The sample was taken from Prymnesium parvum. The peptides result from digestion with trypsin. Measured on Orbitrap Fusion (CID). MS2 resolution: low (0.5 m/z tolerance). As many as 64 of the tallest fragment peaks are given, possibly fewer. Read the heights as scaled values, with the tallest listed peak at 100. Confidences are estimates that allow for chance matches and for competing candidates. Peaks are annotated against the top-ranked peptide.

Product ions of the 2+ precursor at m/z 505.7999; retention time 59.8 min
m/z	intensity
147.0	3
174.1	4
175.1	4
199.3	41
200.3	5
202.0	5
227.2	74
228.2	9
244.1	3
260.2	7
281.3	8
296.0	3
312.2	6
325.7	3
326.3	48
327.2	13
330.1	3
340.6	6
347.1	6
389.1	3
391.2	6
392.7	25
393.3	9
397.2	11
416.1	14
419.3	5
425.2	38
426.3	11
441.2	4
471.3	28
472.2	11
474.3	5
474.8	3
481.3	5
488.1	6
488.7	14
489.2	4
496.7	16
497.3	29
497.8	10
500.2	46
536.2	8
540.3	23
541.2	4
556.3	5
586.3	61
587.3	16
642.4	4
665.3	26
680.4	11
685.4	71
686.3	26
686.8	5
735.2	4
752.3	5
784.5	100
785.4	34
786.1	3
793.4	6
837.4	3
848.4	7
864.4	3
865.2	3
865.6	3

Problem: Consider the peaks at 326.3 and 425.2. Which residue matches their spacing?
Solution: Here the gap is 98.9, a match for valine (V) with its residue mass of 99.1.

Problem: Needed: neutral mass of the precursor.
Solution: From (m/z − 1.00728) × 2 we get 1009.585 Da.

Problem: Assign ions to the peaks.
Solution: 175.1 is y_1, 199.3 is a_2, 227.2 is b_2, 326.3 is b_3, 392.7 is y_7(2+), 425.2 is b_4, 426.3 is b_4 iso1, 471.3 is y_4, 472.2 is y_4 iso1, 496.7 is parent-H2O(2+), 540.3 is b_5, 541.2 is b_5 iso1, 586.3 is y_5, 587.3 is y_5 iso1, 685.4 is y_6, 686.3 is y_6 iso1, 784.5 is y_7, 785.4 is y_7 iso1

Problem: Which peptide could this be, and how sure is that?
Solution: LLVVDPAQR
Reliability: almost certain

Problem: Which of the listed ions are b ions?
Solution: b2, b3, b4 and b5.

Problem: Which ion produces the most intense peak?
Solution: What appears at m/z 784.5 is y_7, namely the last 7 residues (VVDPAQR), charge 1+.